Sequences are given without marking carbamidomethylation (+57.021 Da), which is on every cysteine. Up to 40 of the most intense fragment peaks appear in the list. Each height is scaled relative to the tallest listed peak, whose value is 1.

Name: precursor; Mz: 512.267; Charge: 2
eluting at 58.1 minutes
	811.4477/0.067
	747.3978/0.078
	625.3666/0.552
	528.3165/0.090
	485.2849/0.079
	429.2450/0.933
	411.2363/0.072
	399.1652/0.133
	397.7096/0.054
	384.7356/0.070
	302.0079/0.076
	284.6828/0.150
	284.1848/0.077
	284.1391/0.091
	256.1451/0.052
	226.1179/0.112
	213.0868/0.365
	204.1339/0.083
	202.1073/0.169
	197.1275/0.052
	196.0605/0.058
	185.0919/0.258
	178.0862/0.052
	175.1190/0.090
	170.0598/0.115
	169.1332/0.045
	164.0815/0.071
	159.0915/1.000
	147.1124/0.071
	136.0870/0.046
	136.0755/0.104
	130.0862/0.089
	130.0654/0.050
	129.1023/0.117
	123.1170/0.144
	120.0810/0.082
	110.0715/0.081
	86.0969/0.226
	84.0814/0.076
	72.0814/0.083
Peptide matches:
- DPWPVPQGK: confident, 99%
Elemental formula: C48H70N12O13
Calculated monoisotopic mass: 1022.5185 Da
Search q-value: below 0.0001
Source protein: Protein transport protein Sec23A (Sec23a, Q01405)
Order taken from the database: D1-P2, P6-Q7
Explained peaks: 72.0814 (imm. V); 84.0814 (imm. K-NH3); 129.1023 (y1-H2O); 130.0862 (y1-NH3); 147.1124 (y1); 159.0915 (imm. W); 169.1332 (internal PV-CO); 185.0919 (a2); 197.1275 (internal PV); 204.1339 (y2); 213.0868 (b2); 226.1179 (internal PQ); 256.1451 (y5-NH3++); 284.1391 (internal PW); 397.7096 (y7-NH3++); 399.1652 (b3); 411.2363 (y4-H2O); 429.2450 (y4); 528.3165 (y5); 625.3666 (y6); 811.4477 (y7)

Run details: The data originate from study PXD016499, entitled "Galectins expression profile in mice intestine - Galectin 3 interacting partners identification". The sample comes from Mus musculus. Recorded for this sample: strain: C57BL/6; material: jejunum enterocytes. Digestion enzyme: trypsin. Ions fragmented via HCD.